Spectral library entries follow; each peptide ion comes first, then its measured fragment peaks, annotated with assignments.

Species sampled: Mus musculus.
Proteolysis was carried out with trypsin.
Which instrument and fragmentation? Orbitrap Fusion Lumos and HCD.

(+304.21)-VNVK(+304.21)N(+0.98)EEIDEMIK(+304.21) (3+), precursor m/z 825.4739
(104.107, 55)|(110.071, 54)|(136.076, 83)|(139.285, 54)|(146.103, 54)
(149.273, 57)|(157.720, 59)|(178.053, 71)|(178.259, 1000)|(184.074, 112)
(201.429, 62)|(207.577, 77)|(210.025, 236)|(230.171, 520)|(232.177, 116)
(233.951, 58)|(243.019, 66)|(255.551, 59)|(297.836, 66)|(301.753, 62)
(305.214, 392) (tag ion)|(306.231, 65)|(376.290, 142) (a1)|(403.744, 80) (y4-H2O^2)|(404.283, 205) (b1)
(431.293, 69)|(451.320, 610) (y1)|(484.713, 69)|(518.326, 159) (b2)|(521.011, 68)
(538.353, 157)|(564.405, 263) (y2)|(582.866, 301) (b5^2)|(589.403, 87) (a3)|(609.392, 142)
(617.394, 172) (b3)|(681.335, 69)|(711.908, 319) (b7^2)|(718.414, 70)|(725.747, 67)
(737.055, 66)|(768.450, 101) (b8^2)|(876.489, 142)|(890.486, 462) (b10^2)|(929.510, 74) (y10^2)
(939.516, 236) (y5)|(955.506, 87)|(956.008, 279) (b11^2)|(1012.552, 86) (b12^2)|(1027.549, 108) (y12-NH3^2)
(1036.064, 96) (y12^2)|(1052.604, 175) (y6)|(1069.351, 73)|(1085.607, 104)|(1123.133, 85)
(1150.134, 138)|(1157.632, 535)|(1159.141, 297)|(1181.645, 97) (y7)|(1310.685, 130) (y8)
(1311.714, 80)|(1408.892, 82)|(1425.719, 128) (y9)|(1486.820, 87)
Certainty: 99%

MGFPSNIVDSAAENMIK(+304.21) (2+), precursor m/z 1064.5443
(120.081, 287) (F immonium)|(149.104, 65)|(149.110, 61)|(149.117, 47)|(149.124, 85)
(149.130, 119)|(149.138, 124)|(149.145, 340)|(149.153, 344)|(149.159, 151)
(149.167, 150)|(149.174, 90)|(149.187, 55)|(149.193, 52)|(167.082, 64) (internal-PS-H2O)
(178.262, 403)|(185.092, 117) (internal-PS)|(189.070, 86) (b2)|(200.139, 88) (internal-NI-CO)|(201.069, 72)
(202.082, 70) (internal-SN)|(202.118, 74)|(228.134, 86) (internal-NI)|(230.170, 109)|(281.125, 240) (internal-PSN-H2O)
(297.156, 58) (internal-SNI-H2O)|(299.135, 664) (internal-PSN)|(300.118, 84)|(305.214, 129) (tag ion)|(315.167, 65) (internal-SNI)
(316.161, 105)|(336.137, 173) (b3)|(384.224, 352)|(388.288, 103)|(404.201, 64)
(412.219, 468) (internal-PSNI)|(450.314, 53)|(451.320, 1000) (y1)|(511.287, 113) (internal-PSNIV)|(514.266, 48)
(559.283, 53)|(564.404, 511) (y2)|(571.234, 51)|(572.238, 58)|(589.243, 129)
(599.226, 81)|(617.239, 88) (b6-NH3)|(626.312, 112) (internal-PSNIVD)|(634.270, 60) (b6)|(695.446, 236) (y3)
(719.351, 55) (a7)|(747.345, 75) (b7)|(790.307, 48)|(792.460, 48) (y4-NH3)|(809.487, 301) (y4)
(921.522, 58)|(938.529, 238) (y5)|(1009.567, 252) (y6)|(1080.606, 137) (y7)|(1167.628, 193) (y8)
(1265.641, 93) (y9-NH3)|(1282.666, 273) (y9)|(1381.729, 130) (y10)|(1382.729, 149) (y10 iso1)
Certainty: 99%

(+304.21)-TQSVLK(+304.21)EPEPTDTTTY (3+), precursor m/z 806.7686
(136.076, 92) (Y immonium)|(165.055, 57)|(171.113, 54) (internal-PT-CO)|(175.108, 56) (internal-TT-CO)|(178.261, 375)
(181.097, 42) (internal-PT-H2O)|(182.081, 186) (y1)|(185.092, 108) (internal-TT-H2O)|(199.108, 111) (internal-PT)|(203.103, 66) (internal-TT)
(217.082, 43) (internal-TD)|(227.102, 85) (internal-EP)|(230.170, 120)|(265.119, 62) (y2-H2O)|(283.129, 195) (y2)
(296.124, 109) (internal-PTD-H2O)|(300.120, 39)|(302.175, 42)|(305.215, 123) (tag ion)|(314.135, 210) (internal-PTD)
(348.156, 59)|(388.288, 119)|(397.172, 118)|(406.262, 118) (b1)|(415.183, 86) (internal-PTDT)
(480.209, 81)|(498.220, 59)|(534.323, 110) (b2)|(540.232, 44) (internal-PEPTD)|(546.394, 53) (internal-LK(+304.21))
(562.352, 68) (internal-K(+304.21)E)|(581.258, 51)|(603.342, 113) (b3-H2O)|(619.411, 104)|(621.353, 204) (b3)
(632.906, 78)|(633.408, 583) (b6^2)|(641.280, 39) (internal-PEPTDT)|(675.440, 74) (internal-LK(+304.21)E)|(683.930, 147)
(692.429, 52) (a4)|(697.429, 57)|(697.929, 1000) (b7^2)|(702.410, 43) (b4-H2O)|(720.422, 220) (b4)
(746.456, 38) (b8^2)|(788.449, 43) (internal-K(+304.21)EPE)|(796.980, 179)|(798.356, 84) (y7)|(801.971, 46) (b9-H2O^2)
(810.476, 60)|(810.978, 763) (b9^2)|(833.506, 165) (b5)|(901.533, 54)|(910.029, 37) (b11^2)
(967.541, 166) (b12^2)|(1009.062, 52) (b13-H2O^2)|(1018.066, 43) (b13^2)|(1108.679, 36)|(1109.688, 43)
(1110.692, 61)|(1237.729, 59)|(1238.724, 67)|(1465.824, 54)
Certainty: 99%

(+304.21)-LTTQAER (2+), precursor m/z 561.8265
(101.071, 24) (Q immonium)|(102.055, 21) (E immonium)|(107.278, 20)|(112.087, 22) (R-NH3 immonium)|(158.093, 55) (y1-NH3)
(175.119, 364) (y1)|(178.263, 49)|(201.087, 25)|(210.025, 49)|(230.114, 20)
(230.171, 77)|(269.125, 51)|(287.135, 50) (y2-NH3)|(292.690, 48)|(301.696, 38)
(304.162, 25) (y2)|(305.215, 51) (tag ion)|(310.210, 20)|(323.225, 18)|(343.712, 20)
(356.719, 16)|(358.173, 37) (y3-NH3)|(365.726, 37)|(375.201, 29) (y3)|(390.306, 33) (a1)
(418.299, 104) (b1)|(447.289, 22)|(486.231, 23) (y4-NH3)|(501.337, 19) (b2-H2O)|(503.259, 28) (y4)
(519.348, 71) (b2)|(526.639, 17)|(539.814, 50)|(552.820, 65) (prec-H2O^2)|(602.383, 34) (b3-H2O)
(604.309, 39) (y5)|(615.380, 23)|(620.396, 70) (b3)|(705.355, 89) (y6)|(730.444, 19) (b4-H2O)
(748.455, 123) (b4)|(791.410, 16)|(808.425, 17)|(818.437, 23)|(819.493, 89) (b5)
(875.463, 28)|(890.473, 24)|(893.484, 103)|(905.486, 19)|(918.482, 18)
(920.496, 27)|(921.490, 52)|(944.498, 31)|(945.485, 70)|(946.502, 19)
(947.497, 98)|(948.509, 118)|(949.500, 66)|(962.509, 642)|(964.520, 511)
(965.519, 1000)|(991.509, 50)|(992.513, 60)|(993.514, 72)
Certainty: 99%